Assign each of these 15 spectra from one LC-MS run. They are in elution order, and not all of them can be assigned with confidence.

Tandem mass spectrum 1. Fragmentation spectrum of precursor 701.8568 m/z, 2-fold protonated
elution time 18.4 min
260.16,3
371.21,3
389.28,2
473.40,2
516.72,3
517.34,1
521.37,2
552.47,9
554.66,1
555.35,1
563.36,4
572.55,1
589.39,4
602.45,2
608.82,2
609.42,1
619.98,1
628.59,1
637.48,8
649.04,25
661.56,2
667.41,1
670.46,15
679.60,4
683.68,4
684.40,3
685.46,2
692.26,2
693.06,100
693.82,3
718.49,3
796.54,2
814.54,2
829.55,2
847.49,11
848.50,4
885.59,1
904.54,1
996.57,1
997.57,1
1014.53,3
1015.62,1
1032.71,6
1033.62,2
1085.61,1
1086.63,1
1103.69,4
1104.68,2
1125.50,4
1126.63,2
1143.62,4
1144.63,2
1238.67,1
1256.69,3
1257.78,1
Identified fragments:
260.16	y2 +LK
389.28	y3 +E
589.39	y5 +AE
718.49	y6 +E
847.49	y7 +E
1032.71	y8 +K(cam)
1103.69	y9 +A
552.47	y9++
608.82	y10++ +I
637.48	y11++ +G
371.21	b4
685.46	b6 +K(cam)E
1014.53	b9 +EAE
1143.62	b10 +E
796.54	b7-H2O
1125.50	b10-H2O
693.06	parent-H2O++
848.50	y7 isotope
1033.62	y8 isotope
1104.68	y9 isotope
1144.63	b10 isotope
Proposed peptides:
* EGIAK(cam)EEAEELK - 50%
* EGIAKE(cam)EAEELK - 25%
The peaks do not settle the modification site.

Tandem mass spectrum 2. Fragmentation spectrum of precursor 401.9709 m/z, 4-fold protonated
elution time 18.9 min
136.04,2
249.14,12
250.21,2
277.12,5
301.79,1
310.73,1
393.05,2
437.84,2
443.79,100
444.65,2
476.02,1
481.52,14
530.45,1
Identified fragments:
443.79	y11+++
277.12	b2 +YI
249.14	a2
481.52	y12+++ or y8++
Proposed peptides:
* YIIRPNIDEESKK - 75%

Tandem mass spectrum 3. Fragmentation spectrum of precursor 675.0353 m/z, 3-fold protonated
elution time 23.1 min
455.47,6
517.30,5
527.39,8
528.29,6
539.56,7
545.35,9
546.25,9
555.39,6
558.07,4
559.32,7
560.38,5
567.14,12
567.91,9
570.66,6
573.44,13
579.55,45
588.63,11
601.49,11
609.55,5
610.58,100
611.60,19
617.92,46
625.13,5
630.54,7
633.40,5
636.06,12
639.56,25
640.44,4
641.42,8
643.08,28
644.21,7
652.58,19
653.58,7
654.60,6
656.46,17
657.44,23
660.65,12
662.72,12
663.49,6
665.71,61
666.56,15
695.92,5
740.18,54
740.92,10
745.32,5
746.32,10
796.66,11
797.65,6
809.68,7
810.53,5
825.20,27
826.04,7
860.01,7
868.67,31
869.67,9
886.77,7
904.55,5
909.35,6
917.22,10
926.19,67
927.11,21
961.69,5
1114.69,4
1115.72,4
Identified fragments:
633.40	y6
746.32	y7 +L
1114.69	y11
558.07	y11++
636.06	y12++ +R
740.18	y14++ +HA
796.66	y15++ +I
825.20	y16++ +G
868.67	y17++ +S
579.55	y17+++
926.19	y18++ +D
617.92	y18+++
961.69	y19++ +A
641.42	y19+++
545.35	b6
909.35	b9 +HAR
639.56	b13++
695.92	b14++ +L
809.68	b16++ +VQ
917.22	y18-H2O++
Proposed peptides:
* TADSGIHARPATVLVQTASK - 99%
Calculated monoisotopic mass: 2022.0858 Da | Protein: Phosphocarrier protein HPr (ptsH, P08877) | Cleavage: one end was not made by the enzyme | Order not shown by the fragments: H7-A8, P10-V13, V15-Q16, T17-K20

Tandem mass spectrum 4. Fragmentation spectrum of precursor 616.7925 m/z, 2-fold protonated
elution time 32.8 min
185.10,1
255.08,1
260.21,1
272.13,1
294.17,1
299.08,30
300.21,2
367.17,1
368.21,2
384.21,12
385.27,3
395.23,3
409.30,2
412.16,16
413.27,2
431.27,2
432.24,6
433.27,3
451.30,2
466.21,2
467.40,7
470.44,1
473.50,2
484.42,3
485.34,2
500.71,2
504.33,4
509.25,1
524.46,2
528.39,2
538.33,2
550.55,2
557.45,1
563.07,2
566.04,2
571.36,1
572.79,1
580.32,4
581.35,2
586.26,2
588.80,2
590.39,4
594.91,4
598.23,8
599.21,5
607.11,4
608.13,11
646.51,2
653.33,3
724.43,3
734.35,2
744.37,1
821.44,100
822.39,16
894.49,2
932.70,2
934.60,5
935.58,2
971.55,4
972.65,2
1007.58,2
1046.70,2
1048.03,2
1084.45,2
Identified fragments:
538.33	y4
653.33	y5 +D
724.43	y6 +A
821.44	y7 +P
934.60	y8 +L
299.08	b3 +(+26)-TGN
412.16	b4 +L
580.32	b6 +PA
395.23	b4-NH3
384.21	a4
608.13	parent-H2O++
413.27	b4 isotope
581.35	b6 isotope
822.39	y7 isotope
935.58	y8 isotope
Proposed peptides:
* (+26)-TGNLPADEDFK - 85%
Calculated monoisotopic mass: 1231.5721 Da | Protein: ATP synthase subunit alpha (atpA, P37808) | Order not shown by the fragments: T1-N3, E8-K11

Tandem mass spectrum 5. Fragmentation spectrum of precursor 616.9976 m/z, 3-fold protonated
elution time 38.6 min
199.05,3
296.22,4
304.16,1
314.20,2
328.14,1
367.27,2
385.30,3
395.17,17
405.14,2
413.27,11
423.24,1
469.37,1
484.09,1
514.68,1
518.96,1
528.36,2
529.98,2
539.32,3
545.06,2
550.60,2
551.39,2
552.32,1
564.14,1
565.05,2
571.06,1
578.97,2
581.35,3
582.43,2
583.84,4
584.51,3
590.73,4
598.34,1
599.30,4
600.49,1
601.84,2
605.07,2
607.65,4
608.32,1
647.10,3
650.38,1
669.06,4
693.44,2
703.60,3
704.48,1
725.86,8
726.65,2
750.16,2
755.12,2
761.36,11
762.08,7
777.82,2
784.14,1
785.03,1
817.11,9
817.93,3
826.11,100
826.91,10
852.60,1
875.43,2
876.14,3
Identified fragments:
413.27	y3 +HEK
583.84	y10++
669.06	y12++ +GI
725.86	y13++ +N
761.36	y14++ +A
826.11	y15++ +E
875.43	y16++ +V
199.05	b2 +VV
395.17	y3-H2O
817.11	y15-H2O++
Proposed peptides:
* VVEANGINVLDVVNHEK - 90%
Calculated monoisotopic mass: 1847.9741 Da | Protein: Large ribosomal subunit protein uL4 (rplD, P42921) | Cleavage: one end was not made by the enzyme | Order not shown by the fragments: G6-I7, N8-N14, H15-K17

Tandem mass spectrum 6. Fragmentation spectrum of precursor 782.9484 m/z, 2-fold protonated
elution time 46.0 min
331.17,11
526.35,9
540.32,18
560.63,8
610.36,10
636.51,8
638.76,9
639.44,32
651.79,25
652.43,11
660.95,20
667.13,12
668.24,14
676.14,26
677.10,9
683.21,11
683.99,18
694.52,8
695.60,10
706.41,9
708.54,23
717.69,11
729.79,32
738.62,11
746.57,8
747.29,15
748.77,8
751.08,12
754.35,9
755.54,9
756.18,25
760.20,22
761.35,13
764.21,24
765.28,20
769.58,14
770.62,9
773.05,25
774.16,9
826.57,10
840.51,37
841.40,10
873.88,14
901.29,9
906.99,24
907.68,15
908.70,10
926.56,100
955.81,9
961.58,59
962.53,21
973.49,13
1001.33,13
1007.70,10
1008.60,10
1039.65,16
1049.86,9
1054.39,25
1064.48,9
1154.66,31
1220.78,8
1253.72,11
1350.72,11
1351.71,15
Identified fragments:
926.56	y8
1039.65	y9 +I
1154.66	y10 +D
1253.72	y11 +V
683.99	y12++ +L
526.35	b5
639.44	b6 +I
1220.78	b11
Proposed peptides:
* VVLVDIPQLENPTK - 90%
Calculated monoisotopic mass: 1563.8872 Da | Protein: Malate dehydrogenase (mdh, P49814) | Cleavage: one end was not made by the enzyme | Order not shown by the fragments: P7-N11, P12-K14

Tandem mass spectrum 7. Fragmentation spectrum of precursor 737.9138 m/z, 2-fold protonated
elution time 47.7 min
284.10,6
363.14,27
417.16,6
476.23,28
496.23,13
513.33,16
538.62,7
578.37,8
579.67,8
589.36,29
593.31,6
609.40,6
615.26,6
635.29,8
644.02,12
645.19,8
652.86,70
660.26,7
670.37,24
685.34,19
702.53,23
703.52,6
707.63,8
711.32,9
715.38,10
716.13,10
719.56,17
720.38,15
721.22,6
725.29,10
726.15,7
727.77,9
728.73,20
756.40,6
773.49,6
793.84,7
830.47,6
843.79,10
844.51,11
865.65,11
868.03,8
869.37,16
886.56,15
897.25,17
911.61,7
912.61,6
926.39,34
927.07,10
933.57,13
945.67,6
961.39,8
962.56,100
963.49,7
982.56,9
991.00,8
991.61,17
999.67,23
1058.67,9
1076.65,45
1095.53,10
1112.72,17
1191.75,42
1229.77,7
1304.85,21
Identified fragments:
363.14	y3 +TDK
476.23	y4 +I
589.36	y5 +L
702.53	y6 +I
865.65	y7 +Y
962.56	y8 +P
1076.65	y9 +N
1191.75	y10 +D
1304.85	y11 +L
652.86	y11++
284.10	b3 +AVL
513.33	b5 +DN
773.49	b7 +PY
886.56	b8 +I
999.67	b9 +L
1112.72	b10 +I
945.67	y8-NH3
1058.67	y9-H2O
496.23	b5-NH3
593.31	b6-NH3
756.40	b7-NH3
869.37	b8-NH3
982.56	b9-NH3
1095.53	b10-NH3
703.52	y6 isotope
963.49	y8 isotope
Proposed peptides:
* AVLDNPYILITDK - 99%
Calculated monoisotopic mass: 1473.8079 Da | Cleavage: one end was not made by the enzyme | Order not shown by the fragments: A1-V2, T11-K13

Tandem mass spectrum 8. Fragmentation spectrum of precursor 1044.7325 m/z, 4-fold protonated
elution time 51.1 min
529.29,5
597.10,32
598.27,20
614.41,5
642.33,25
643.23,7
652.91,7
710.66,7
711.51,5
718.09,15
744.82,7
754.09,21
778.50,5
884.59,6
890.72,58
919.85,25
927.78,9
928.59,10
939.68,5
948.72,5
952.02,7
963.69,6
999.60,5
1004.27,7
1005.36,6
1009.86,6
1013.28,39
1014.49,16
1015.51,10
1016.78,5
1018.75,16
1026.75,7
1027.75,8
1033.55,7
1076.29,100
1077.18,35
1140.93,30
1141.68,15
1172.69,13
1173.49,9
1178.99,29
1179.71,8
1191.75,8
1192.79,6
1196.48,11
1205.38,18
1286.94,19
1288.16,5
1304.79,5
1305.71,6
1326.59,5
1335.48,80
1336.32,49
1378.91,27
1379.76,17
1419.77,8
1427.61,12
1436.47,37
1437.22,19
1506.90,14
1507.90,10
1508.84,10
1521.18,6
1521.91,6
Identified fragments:
778.50	y6
963.69	y17++
1076.29	y19++ +PE
718.09	y19+++
1140.93	y20++ +E
1205.38	y21++ +E
1286.94	y22++ +Y
1335.48	y23++ +P
890.72	y23+++
1378.91	y24++ +S
919.85	y24+++
1436.47	y25++ +D
1521.91	y27++ +GI
1178.99	y31+++
529.29	b5
642.33	b6 +I
1033.55	b9 +PFF
1191.75	b11 +TG
1304.79	b12 +I
1419.77	b13 +D
1506.90	b14 +S
754.09	b14++
948.72	b17++ +PYE
1013.28	b18++ +E
1326.59	y23-H2O++
1427.61	y25-H2O++
643.23	b6 isotope
1192.79	b11 isotope
1507.90	b14 isotope
Proposed peptides:
* ARN(deam)GEIPFFTGIDSPYEEPEAPELVLDSGQ(deam)HDREAC(cam)K - 60%
* AR(cit)NGEIPFFTGIDSPYEEPEAPELVLDSGQ(deam)HDREAC(cam)K - 10%
* ARN(deam)GEIPFFTGIDSPYEEPEAPELVLDSGQHDR(cit)EAC(cam)K - 10%
The peaks do not settle the modification site.

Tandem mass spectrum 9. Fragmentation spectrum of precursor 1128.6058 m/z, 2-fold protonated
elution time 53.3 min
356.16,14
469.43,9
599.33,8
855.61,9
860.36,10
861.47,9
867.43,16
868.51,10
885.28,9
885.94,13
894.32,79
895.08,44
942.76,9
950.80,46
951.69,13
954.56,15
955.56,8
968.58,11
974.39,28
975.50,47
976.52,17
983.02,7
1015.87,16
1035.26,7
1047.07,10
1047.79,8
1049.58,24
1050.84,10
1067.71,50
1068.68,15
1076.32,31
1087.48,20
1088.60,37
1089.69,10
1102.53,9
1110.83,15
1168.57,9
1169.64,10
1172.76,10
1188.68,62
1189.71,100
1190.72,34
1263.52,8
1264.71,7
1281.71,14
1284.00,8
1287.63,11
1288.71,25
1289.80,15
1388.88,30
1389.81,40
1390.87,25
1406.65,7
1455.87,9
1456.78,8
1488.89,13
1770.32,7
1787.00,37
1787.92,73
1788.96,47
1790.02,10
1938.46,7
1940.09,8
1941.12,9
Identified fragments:
861.47	y8
975.50	y9 +N
1088.60	y10 +L
1189.71	y11 +T
1288.71	y12 +V
1389.81	y13 +T
1488.89	y14 +V
1787.92	y17 +PSD
894.32	y17++
1015.87	y19++ +EI
356.16	b3 +LLE
469.43	b4 +I
867.43	b8
968.58	b9 +T
1067.71	b10 +V
1168.57	b11 +T
1281.71	b12 +L
1940.09	b18
1049.58	b10-H2O
868.51	b8 isotope
976.52	y9 isotope
1068.68	b10 isotope
1089.69	y10 isotope
1190.72	y11 isotope
1289.80	y12 isotope
1390.87	y13 isotope
1788.96	y17 isotope
1941.12	b18 isotope
Proposed peptides:
* LLEIPSDVTVTLNDNN(deam)TVAVK - 35%
* LLEIPSDVTVTLNDN(deam)NTVAVK - 35%
* LLEIPSDVTVTLN(deam)DNNTVAVK - 25%
The peaks do not settle the modification site.
Protein: Large ribosomal subunit protein uL6 (rplF, P46898)

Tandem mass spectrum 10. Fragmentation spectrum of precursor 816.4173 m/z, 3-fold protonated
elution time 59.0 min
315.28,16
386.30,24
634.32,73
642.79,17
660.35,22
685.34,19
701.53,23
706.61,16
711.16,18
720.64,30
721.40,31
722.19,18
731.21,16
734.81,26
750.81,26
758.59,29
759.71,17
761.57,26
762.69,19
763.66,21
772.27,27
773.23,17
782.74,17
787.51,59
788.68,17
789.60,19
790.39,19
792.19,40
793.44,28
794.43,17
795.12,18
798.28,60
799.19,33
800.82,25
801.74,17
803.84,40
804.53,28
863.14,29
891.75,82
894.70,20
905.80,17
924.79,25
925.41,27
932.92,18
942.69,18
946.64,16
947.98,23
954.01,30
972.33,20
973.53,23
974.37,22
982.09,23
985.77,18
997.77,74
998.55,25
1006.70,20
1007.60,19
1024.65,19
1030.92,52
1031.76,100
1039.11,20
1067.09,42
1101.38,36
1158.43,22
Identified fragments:
315.28	y3 +PAK
386.30	y4 +A
894.70	y18++
1024.65	y20++ +FL
660.35	b6
761.57	b7 +T
642.79	b13++
982.09	b19++
1031.76	b20++ +V
1067.09	b21++ +A
Proposed peptides:
* GLNDFLTGPNAIAFSTEDVVAPAK - 60%

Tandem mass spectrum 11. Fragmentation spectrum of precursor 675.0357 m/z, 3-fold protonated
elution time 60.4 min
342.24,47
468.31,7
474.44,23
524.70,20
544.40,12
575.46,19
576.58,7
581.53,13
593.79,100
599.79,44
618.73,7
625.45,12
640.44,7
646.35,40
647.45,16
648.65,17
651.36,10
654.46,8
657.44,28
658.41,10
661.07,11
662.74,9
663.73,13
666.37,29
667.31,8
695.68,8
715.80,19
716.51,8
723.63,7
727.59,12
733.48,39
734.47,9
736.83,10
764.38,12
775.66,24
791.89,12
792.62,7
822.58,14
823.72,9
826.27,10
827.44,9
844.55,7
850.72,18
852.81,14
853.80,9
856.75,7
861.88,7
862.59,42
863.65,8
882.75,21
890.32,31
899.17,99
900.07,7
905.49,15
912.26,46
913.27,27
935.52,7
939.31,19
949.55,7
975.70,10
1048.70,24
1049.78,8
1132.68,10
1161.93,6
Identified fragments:
474.44	y4
575.46	y5 +T
733.48	y7 +SA
862.59	y8 +E
975.70	y9 +L
764.38	y15++
850.72	y17++ +GD
899.17	y18++ +P
666.37	b7
723.63	b8 +G
949.55	b10 +PE
1048.70	b11 +V
1161.93	b12 +L
581.53	b12++
775.66	b16++
882.75	b18++ +DV
939.31	b19++ +L
844.55	y8-H2O
792.62	a9
646.35	y6 or b13++
576.58	y5 isotope
667.31	b7 isotope
734.47	y7 isotope
863.65	y8 isotope
1049.78	b11 isotope
Proposed peptides:
* LLPGDGIGPEVLESATDVLK - 99%
Calculated monoisotopic mass: 2022.0885 Da | Protein: 3-isopropylmalate dehydrogenase (leuB, P05645) | Cleavage: one end was not made by the enzyme | Order not shown by the fragments: G4-D5, G6-I7, P9-E10, S14-A15, D17-V18

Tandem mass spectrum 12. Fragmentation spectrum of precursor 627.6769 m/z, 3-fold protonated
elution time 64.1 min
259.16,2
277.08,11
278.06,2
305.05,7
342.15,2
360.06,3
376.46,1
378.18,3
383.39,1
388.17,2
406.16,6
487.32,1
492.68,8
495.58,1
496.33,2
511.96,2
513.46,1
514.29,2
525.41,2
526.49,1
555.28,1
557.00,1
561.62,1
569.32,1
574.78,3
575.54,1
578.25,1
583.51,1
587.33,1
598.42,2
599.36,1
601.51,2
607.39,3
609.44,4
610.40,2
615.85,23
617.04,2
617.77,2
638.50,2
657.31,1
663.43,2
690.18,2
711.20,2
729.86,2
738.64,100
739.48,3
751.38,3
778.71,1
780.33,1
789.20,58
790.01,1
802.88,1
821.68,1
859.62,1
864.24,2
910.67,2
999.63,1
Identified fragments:
525.41	y4
638.50	y5 +L
751.38	y6 +I
511.96	y9++ +SAI
738.64	y13++
492.68	y13+++
789.20	y14++ +T
305.05	b2 +(+26)-DY
406.16	b3 +T
388.17	b3-H2O
277.08	a2
378.18	a3
Proposed peptides:
* (+26)-DYTPQEVSAIILQHLK - 85%
Calculated monoisotopic mass: 1880.0044 Da | Protein: Chaperone protein DnaK (dnaK, P17820) | Order not shown by the fragments: D1-Y2, P4-V7, S8-I10, Q13-K16

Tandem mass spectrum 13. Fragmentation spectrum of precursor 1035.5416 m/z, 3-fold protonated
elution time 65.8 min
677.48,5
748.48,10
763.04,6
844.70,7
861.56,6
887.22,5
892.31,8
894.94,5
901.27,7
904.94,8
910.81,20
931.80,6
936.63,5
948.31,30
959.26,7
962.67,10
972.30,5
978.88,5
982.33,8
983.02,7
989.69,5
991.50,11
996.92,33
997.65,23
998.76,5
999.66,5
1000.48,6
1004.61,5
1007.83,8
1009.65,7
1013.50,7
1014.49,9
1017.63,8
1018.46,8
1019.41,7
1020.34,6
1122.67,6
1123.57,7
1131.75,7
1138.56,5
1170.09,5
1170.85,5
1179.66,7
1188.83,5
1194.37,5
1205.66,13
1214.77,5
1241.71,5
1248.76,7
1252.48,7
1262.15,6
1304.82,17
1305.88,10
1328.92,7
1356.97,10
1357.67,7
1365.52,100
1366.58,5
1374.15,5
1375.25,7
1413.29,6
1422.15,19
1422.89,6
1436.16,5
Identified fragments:
677.48	y7
748.48	y8 +A
861.56	y9 +I
962.67	y10 +T
1205.66	y12 +NE
1304.82	y13 +V
959.26	y18++
1131.75	y21++ +SEE
1252.48	y23++ +QL
1365.52	y25++ +PE
910.81	y25+++
1422.15	y26++ +L
948.31	y26+++
901.27	b15++
1214.77	b21++
1328.92	b23++ +EV
996.92	y27-H2O+++
1305.88	y13 isotope
Proposed peptides:
* VYLPEQLSEEELRTIVNETIAEVGASSK - 99%
Calculated monoisotopic mass: 3103.5925 Da | Protein: Uncharacterized protein YqeY (yqeY, P54464) | Cleavage: one end was not made by the enzyme | Order not shown by the fragments: V1-Y2, P4-E5, Q6-L7, S8-E10, E11-I15, N17-E18, E22-V23, G24-K28

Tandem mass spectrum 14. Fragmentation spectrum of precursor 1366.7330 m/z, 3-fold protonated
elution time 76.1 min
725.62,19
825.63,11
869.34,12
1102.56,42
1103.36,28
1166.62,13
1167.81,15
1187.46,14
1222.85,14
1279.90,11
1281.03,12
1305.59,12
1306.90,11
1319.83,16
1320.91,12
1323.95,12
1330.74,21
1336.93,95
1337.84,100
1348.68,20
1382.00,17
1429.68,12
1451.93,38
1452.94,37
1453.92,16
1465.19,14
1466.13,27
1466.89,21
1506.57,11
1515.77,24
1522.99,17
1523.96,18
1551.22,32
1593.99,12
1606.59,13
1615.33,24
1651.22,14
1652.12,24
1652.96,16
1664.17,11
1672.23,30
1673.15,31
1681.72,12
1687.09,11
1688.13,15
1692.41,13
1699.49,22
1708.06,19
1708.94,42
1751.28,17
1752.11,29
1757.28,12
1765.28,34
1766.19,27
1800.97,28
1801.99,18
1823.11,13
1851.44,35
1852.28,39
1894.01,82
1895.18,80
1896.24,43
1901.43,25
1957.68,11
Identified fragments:
725.62	y6
1279.90	y11
1336.93	y12 +G
1451.93	y13 +N(deam)
1522.99	y14 +A
1652.12	y15 +E
1751.28	y16 +V
1102.56	y21++
1466.13	y28++
1515.77	y29++ +V
1551.22	y30++ +A
1615.33	y31++ +E
1708.06	y33++ +AN
1765.28	y34++ +D
1800.97	y35++ +A
1851.44	y36++ +T
1901.43	y37++ +V
1957.68	y38++ +I
1382.00	b28++
1523.96	b31++ +GIN
1319.83	y12-NH3
1506.57	y29-H2O++
1222.85	b13-NH3
1320.91	y12-NH3 isotope
1452.94	y13 isotope
1652.96	y15 isotope
Proposed peptides:
* ALIVTADANEAVALSARN(deam)IPGVTVVEAN(deam)GINVLDVVNHEK - 65%
* ALIVTADAN(deam)EAVALSARNIPGVTVVEAN(deam)GINVLDVVNHEK - 15%
The peaks do not settle the modification site.
Protein: Large ribosomal subunit protein uL4 (rplD, P42921)

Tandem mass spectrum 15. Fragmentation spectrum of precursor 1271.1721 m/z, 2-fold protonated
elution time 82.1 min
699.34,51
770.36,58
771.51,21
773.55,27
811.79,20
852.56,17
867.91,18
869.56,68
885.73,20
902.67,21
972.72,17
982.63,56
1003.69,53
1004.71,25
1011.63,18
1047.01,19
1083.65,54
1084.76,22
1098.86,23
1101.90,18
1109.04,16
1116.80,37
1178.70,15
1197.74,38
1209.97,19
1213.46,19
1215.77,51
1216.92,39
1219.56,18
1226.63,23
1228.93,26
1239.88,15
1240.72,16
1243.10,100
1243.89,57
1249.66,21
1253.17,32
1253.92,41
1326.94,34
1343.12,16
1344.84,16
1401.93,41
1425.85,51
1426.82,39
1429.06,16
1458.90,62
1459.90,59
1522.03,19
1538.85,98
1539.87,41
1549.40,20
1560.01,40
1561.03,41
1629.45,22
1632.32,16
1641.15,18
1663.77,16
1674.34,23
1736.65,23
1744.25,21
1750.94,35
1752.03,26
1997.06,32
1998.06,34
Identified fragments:
773.55	y7
902.67	y8 +E
1003.69	y9 +T
1116.80	y10 +I
1215.77	y11 +V
1344.84	y12 +E
1401.93	y13 +G
1458.90	y14 +G
1560.01	y15 +T
699.34	b6
770.36	b7 +A
869.56	b8 +V
982.63	b9 +L
1083.65	b10 +T
1197.74	b12 +GG
1326.94	b13 +E
1425.85	b14 +V
1538.85	b15 +I
1997.06	b19
1098.86	y10-H2O
1750.94	b17-H2O
771.51	b7 isotope
1004.71	y9 isotope
1084.76	b10 isotope
1216.92	y11 isotope
1426.82	b14 isotope
1459.90	y14 isotope
1539.87	b15 isotope
1561.03	y15 isotope
1752.03	b17-H2O isotope
1998.06	b19 isotope
Proposed peptides:
* (+26)-AMLEDIAVLTGGEVITEDLGLDLK - 90%
Calculated monoisotopic mass: 2540.3295 Da | Protein: Chaperonin GroEL (groEL, P28598) | Order not shown by the fragments: A1-I6, D18-L19, G20-K24

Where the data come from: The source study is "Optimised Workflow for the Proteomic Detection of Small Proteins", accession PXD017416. The specimen is from Bacillus subtilis subsp. subtilis str. 168. Recorded for this sample: strain: 168 trp+; material: cells (intracellular proteins); extract: Lys-C digest; method: LTQ Orbitrap Elite, CID. Peptide fragmentation: CID. Fragment m/z values are accurate only to about 0.5.